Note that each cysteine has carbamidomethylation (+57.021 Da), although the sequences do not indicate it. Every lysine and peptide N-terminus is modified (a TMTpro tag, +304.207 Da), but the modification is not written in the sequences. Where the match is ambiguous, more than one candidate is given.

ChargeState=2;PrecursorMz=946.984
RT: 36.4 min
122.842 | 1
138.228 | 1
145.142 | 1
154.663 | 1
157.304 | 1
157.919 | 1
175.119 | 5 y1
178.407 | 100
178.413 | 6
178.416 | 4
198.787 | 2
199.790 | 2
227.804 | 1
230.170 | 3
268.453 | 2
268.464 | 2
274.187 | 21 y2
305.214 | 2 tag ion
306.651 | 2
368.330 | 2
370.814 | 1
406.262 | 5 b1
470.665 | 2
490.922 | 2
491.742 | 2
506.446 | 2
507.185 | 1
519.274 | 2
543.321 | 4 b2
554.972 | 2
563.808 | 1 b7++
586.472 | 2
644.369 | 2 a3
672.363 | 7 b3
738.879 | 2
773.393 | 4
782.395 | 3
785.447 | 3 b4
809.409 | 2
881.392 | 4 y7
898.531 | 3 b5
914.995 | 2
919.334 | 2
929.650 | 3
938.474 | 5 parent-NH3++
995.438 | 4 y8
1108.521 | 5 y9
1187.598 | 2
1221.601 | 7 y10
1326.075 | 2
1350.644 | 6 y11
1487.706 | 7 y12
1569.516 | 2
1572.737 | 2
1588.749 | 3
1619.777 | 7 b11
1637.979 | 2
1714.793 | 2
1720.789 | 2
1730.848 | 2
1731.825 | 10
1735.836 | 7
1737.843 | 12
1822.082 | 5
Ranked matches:
  THELLNNFACDVR (confidence 0.99)
PTMs: only the fixed ones | Molecular formula: C75[13C]7H130N22[15N]2O25S | Theoretical neutral mass: 1891.9535 Da | Matched intensity: 32% | Protein match: Pseudouridylate synthase PUS7L (PUS7L, Q9H0K6)

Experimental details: Sample origin: Homo sapiens. The sample was digested using trypsin. Recorded with HCD fragmentation (instrument: Orbitrap Fusion Lumos).